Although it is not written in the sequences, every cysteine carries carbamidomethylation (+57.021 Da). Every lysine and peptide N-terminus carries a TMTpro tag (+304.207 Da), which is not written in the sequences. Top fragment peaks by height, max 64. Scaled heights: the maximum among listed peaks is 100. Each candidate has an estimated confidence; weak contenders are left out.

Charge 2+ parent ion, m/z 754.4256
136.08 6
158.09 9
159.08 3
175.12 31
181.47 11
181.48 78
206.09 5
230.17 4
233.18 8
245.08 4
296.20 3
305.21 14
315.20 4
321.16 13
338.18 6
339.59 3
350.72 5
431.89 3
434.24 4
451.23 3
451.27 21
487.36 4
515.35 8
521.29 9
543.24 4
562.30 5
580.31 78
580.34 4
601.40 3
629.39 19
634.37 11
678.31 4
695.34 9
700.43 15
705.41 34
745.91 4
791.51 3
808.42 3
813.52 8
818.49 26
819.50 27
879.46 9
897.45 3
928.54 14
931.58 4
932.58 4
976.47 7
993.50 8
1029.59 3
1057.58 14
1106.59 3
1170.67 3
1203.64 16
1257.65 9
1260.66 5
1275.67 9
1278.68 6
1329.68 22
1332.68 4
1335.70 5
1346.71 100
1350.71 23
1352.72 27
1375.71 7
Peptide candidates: {"PLNALDELYR": "uncertain", "PINALDELYR": "uncertain"}
Observed mass: 1506.837 Da
Matched peaks (first sequence):
136.08 → immonium Y
158.09 → y1-NH3
175.12 → y1
305.21 → whole tag
321.16 → y2-NH3
338.18 → y2
434.24 → y3-NH3
451.27 → y3
487.36 → a2
515.35 → b2
562.30 → y4-H2O
580.31 → y4
601.40 → a3
629.39 → b3
678.31 → y5-NH3
695.34 → y5
700.43 → b4
745.91 → prec-NH3 2+
808.42 → y6
813.52 → b5
879.46 → y7
928.54 → b6
976.47 → y8-NH3
993.50 → y8
1029.59 → a7
1057.58 → b7
1106.59 → y9
1170.67 → b8

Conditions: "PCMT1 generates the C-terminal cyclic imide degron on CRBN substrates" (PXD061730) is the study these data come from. The study covers Homo sapiens and Mus musculus. The study tests whether the enzyme PCMT1 forms the C-terminal cyclic imide degron recognised by cereblon (CRBN), and how PCMT1 and CRBN regulate substrates such as GLUL and PPA1. The deposited runs are high-pH fractions of one TMT-multiplexed proteome of hippocampus from wild-type and Crbn knockout mice, with 4 mice per genotype. Sample conditions: run type: fraction series; material: hippocampus; tmt channels: wild type and Crbn knockout mice (4 each); fraction: 14. The proteins were cleaved with trypsin. Instrument = Orbitrap Eclipse; fragmentation = HCD.